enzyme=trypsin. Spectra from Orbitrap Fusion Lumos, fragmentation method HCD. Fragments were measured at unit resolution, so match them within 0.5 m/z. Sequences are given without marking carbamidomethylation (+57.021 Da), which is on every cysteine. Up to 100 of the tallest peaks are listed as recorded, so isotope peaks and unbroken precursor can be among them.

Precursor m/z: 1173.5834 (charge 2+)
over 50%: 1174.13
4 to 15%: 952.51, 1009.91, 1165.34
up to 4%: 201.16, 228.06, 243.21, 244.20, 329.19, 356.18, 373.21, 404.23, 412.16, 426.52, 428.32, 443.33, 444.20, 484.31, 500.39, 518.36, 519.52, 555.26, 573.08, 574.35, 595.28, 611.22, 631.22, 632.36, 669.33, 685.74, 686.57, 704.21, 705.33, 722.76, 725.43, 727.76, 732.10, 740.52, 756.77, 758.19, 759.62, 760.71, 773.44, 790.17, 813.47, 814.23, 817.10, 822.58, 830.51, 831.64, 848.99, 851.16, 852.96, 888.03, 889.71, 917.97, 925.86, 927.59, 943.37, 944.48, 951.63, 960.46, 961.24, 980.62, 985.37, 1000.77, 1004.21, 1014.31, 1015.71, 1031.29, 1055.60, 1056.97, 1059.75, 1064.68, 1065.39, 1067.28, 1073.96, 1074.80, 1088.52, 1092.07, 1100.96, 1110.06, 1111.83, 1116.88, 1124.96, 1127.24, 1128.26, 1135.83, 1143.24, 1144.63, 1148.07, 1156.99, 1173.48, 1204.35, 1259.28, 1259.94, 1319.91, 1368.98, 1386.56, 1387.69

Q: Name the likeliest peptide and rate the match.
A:
* SLQDEMQQQDEAIAKLNKEK: 0.99

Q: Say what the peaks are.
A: 1009.91 is y17^2; 830.51 is y7; 518.36 is y4; 943.37 is b8-NH3; 555.26 is b5-H2O; 573.08 is b5; 759.62 is y6; 960.46 is b8; 704.21 is b6; 1088.52 is b9; 404.23 is y3; 631.22 is y5; 444.20 is b4; 500.39 is y4-H2O; 201.16 is b2; 329.19 is b3

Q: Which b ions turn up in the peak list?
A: b2, b3, b4, b5, b6, b8 and b9.

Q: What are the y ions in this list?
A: y3, y4, y5, y6, y7 and y17.